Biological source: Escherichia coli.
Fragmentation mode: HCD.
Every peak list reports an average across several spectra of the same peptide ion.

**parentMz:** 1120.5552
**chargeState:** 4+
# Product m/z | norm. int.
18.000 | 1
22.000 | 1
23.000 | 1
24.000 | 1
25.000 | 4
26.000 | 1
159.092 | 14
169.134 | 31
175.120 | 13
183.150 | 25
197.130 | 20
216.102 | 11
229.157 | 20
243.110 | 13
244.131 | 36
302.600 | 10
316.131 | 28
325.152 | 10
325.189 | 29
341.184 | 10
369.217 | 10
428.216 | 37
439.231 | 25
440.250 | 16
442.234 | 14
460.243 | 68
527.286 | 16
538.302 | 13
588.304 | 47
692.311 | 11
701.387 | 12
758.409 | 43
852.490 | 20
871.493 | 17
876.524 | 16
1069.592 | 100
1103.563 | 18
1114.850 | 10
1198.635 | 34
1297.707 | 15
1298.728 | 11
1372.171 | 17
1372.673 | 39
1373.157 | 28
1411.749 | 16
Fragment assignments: 460.24 -> y4, 588.30 -> y6 +GA, 701.39 -> y7 +I, 758.41 -> y8 +G, 871.49 -> y9 +L, 1069.59 -> y11 +PT, 1198.64 -> y12 +E, 1297.71 -> y13 +V, 1411.75 -> y14 +N, 316.13 -> b2 +WE, 692.31 -> b5 +YNV, 244.13 -> y2-H2O, 442.23 -> y4-H2O, 169.13 -> internal PV-CO, 197.13 -> internal PV, 243.11 -> internal QN, 325.19 -> internal PVQ, 369.22 -> internal PTLG, 439.23 -> internal PVQN, 538.30 -> internal PVQNV, 159.09 -> immonium W, 1298.73 -> y13 13C
Peptide matches:
1) WEYNVQEGKEDDVGN[Deamidated]IVHKYEPIPVQNVEPTLGIGAPTDK: uncertain, 60%
2) WEYNVQEGKEDDVGNIVHKYEPIPVQN[Deamidated]VEPTLGIGAPTDK: outside chance, 20%
3) WEYN[Deamidated]VQEGKEDDVGNIVHKYEPIPVQNVEPTLGIGAPTDK: outside chance, 5%
The site of the modification is ambiguous.